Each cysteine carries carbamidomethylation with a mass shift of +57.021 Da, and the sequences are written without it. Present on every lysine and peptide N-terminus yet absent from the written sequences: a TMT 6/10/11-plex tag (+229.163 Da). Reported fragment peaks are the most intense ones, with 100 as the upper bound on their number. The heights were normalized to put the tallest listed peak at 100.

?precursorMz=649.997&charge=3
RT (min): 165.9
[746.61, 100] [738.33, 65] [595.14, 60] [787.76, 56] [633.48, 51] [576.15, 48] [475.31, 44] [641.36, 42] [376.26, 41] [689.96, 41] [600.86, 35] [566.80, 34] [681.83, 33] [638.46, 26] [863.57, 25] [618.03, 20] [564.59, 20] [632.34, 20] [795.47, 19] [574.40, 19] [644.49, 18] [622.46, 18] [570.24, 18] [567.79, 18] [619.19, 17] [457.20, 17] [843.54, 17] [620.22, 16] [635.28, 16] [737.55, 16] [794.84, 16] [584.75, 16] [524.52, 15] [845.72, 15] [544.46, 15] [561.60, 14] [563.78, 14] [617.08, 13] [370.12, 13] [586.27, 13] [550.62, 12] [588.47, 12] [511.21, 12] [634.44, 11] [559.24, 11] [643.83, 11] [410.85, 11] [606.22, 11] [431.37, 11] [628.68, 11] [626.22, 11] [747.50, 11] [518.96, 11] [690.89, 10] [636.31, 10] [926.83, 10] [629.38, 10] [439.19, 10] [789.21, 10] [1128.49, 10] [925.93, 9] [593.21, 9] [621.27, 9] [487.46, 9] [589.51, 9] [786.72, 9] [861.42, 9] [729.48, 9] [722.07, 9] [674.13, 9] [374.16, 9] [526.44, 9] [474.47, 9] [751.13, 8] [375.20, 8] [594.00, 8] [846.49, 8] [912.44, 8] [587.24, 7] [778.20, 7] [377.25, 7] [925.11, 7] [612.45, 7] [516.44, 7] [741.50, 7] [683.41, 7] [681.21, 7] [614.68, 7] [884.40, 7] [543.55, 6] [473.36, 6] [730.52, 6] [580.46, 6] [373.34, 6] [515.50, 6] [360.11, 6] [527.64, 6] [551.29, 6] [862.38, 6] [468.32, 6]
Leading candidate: NIYYETDHILPHGF
Certainty: 0.99
Modified residues: only the fixed ones | Calculated mass: 1946.9730 Da | Intensity explained: 27% | Source protein: Integrin subunit alpha 9 (Itga9, D3ZN51) | Protein positions: 269-282 | Taxon: Rattus norvegicus | Neutral mass: 1946.969 Da
Peak annotations:
y3: 360.11
y7++: 410.85
y4-H2O or b2-H2O: 439.19
y4 or b2: 457.20
y8++: 468.32
y9++: 518.96
y5: 570.24
b12+++: 576.15
b13+++: 595.14
b8++: 633.48
y6: 683.41
b9++: 689.96
b10++ or y12++: 746.61
b11++: 794.84
b12++: 863.57
b5: 912.44
b7: 1128.49

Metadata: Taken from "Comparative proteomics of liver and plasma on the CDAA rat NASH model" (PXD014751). Sample source (organism): Rattus norvegicus. Recorded for this sample: strain: Han Wistar (RjHan:WI); time: 12 weeks on diet; diet: CDAA and CSAA animals mixed in one TMT plex. The peptides come from proteins digested with trypsin. Acquired on Orbitrap Fusion Lumos with CID. Expect fragment mass errors of up to 0.5 m/z.